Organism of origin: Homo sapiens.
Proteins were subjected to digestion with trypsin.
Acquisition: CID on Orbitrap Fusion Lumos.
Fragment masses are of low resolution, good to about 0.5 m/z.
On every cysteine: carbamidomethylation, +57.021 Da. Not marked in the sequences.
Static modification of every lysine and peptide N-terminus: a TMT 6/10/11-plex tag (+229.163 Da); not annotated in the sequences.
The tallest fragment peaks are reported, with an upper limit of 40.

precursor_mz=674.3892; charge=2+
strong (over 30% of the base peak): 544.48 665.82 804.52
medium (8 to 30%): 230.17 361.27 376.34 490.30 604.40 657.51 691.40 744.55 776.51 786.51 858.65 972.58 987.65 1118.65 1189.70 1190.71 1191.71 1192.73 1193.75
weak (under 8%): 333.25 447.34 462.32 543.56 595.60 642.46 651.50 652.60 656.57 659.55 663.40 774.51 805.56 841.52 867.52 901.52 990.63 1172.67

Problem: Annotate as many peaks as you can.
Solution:
* 333.25 = a1+
* 361.27 = b1+
* 376.34 = y1+
* 447.34 = y2+
* 462.32 = a2+
* 490.30 = b2+
* 544.48 = y3+
* 604.40 = b3+
* 657.51 = y4+
* 663.40 = a4+
* 665.82 = p-H2O++
* 691.40 = b4+
* 744.55 = y5+
* 776.51 = a5+
* 786.51 = b5-H2O+
* 804.52 = b5+
* 805.56 = b5+ M+1
* 841.52 = y6-NH3+
* 858.65 = y6+
* 901.52 = b6+
* 972.58 = b7+
* 987.65 = y7+

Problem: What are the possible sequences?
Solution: MENSLPAK, probability 99%

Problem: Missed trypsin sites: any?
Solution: None present.